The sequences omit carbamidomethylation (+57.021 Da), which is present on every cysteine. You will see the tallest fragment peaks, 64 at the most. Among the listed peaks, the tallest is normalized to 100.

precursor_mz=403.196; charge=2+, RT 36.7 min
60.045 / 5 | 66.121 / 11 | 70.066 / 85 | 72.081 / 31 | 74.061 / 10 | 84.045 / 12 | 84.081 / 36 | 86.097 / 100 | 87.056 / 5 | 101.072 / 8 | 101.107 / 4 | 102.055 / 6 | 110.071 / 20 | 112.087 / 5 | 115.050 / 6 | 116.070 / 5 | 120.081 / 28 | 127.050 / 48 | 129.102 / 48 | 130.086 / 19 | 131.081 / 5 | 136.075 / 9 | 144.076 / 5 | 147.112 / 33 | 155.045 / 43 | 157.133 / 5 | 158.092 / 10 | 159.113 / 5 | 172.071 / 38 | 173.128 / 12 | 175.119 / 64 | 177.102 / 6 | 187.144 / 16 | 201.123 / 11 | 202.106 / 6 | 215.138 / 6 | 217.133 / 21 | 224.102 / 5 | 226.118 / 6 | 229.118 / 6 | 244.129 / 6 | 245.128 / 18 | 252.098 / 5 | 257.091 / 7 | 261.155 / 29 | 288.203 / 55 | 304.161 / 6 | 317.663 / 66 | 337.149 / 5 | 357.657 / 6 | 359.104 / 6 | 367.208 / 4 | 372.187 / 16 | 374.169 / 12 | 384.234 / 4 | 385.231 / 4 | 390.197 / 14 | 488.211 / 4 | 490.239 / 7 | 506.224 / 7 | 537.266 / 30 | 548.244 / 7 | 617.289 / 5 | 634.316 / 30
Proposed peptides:
#1 GNPFENK, probability 99%
Modified residues: none | Formula: C35H52N10O12 | Calculated monoisotopic mass: 804.3766 Da | Explained intensity: 50% | Bond coverage: 5 of 6 | Source protein: Paternally-expressed gene 3 protein (Peg3, Q3URU2) | Residues: 545-551 | Precursor neutral mass: 804.377 Da
Annotated peaks: 70.066 = P immonium | 84.045 = E-H2O immonium | 84.081 = K-NH3 immonium | 87.056 = N immonium | 101.107 = K immonium | 102.055 = E immonium | 120.081 = F immonium | 129.102 = y_1-H2O | 130.086 = y_1-NH3 | 144.076 = a_2 | 147.112 = y_1 | 155.045 = b_2-NH3 | 172.071 = b_2 | 244.129 = y_2-NH3 | 252.098 = b_3-NH3 | 261.155 = y_2 | 317.663 = y_5^2+ | 372.187 = y_3-H2O | 374.169 = int(PFE) | 390.197 = y_3 | 488.211 = int(NPFE) | 537.266 = y_4 | 617.289 = y_5-NH3 | 634.316 = y_5

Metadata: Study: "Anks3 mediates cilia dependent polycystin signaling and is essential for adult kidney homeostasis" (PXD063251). The sample comes from Mus musculus. Sample conditions: strain: Pkd1 flox/flox; Pax8rtTA; TetOCre; material: primary kidney cell culture; extract: anti-Anks3 immunoprecipitate, 75 kDa gel band. Protein cleavage by trypsin. Instrument: Q Exactive Plus.